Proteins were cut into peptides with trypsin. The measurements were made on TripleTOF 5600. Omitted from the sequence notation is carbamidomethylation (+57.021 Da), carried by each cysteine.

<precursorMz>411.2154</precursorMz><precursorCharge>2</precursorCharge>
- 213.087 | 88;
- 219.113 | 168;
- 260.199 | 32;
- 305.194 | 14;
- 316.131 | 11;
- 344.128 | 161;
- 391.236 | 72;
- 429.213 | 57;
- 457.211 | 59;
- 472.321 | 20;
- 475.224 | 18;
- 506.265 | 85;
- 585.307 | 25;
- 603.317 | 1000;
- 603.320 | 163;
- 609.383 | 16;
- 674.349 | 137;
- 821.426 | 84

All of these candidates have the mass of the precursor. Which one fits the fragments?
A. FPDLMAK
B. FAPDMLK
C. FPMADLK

Option B, FAPDMLK. Compare the matched b and y ions: 1 for A, 6 for B and 2 for C.

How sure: 0.99
Fragment matches: y5 603.317, b2 219.113, internal PDM 344.128, y6 674.349, internal PD 213.087, y4 506.265, prec 821.426, y3 391.236, internal PDML 457.211, y2 260.199, y5-H2O 585.307